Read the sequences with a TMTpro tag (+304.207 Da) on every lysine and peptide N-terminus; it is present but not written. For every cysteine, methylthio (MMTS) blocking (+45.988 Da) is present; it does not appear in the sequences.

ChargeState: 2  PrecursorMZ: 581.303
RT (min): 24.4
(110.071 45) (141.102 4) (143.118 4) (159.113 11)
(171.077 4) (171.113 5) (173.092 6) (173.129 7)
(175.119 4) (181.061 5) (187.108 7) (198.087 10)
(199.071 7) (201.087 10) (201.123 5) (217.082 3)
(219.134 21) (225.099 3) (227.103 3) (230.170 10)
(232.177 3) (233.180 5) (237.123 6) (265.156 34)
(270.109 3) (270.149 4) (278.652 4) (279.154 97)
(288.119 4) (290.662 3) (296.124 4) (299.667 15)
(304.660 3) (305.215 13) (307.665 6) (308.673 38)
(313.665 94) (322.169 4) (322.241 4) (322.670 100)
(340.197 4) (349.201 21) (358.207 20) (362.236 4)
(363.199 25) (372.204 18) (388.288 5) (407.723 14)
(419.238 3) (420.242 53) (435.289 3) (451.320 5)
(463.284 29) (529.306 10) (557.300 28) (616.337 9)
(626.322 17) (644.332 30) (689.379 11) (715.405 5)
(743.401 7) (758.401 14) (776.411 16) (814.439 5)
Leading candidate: DHSVAESL (0.98)
PTMs: only the fixed ones
Elemental formula: C43[13C]7H81N11[15N]2O18
Bond coverage: 6 of 7
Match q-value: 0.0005
Source protein: Delta(3,5)-Delta(2,4)-dienoyl-CoA isomerase, mitochondrial (ECH1, Q13011)
Residues: 284-291
Observed mass: 1160.591 Da
Cleavage: one end was not made by the enzyme
Stretches of unproven order: S7-L8
Fragment annotation: 219.134 = y2+; 420.242 = b1+; 557.300 = b2+; 644.332 = b3+; 743.401 = b4+; 372.204 = b4++; 814.439 = b5+; 407.723 = b5++; 201.123 = y2-H2O+; 626.322 = b3-H2O+; 363.199 = b4-H2O++; 529.306 = a2+; 616.337 = a3+; 715.405 = a4+; 270.109 = internal-AES-H2O; 288.119 = internal-AES; 110.071 = imm H; 305.215 = tag ion

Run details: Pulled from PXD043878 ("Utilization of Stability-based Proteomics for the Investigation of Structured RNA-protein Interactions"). This one is from Homo sapiens. Sample conditions: strain: LNCaP; material: nuclear lysate. The peptides result from digestion with trypsin. MS/MS on Orbitrap Exploris 480, fragmentation by HCD.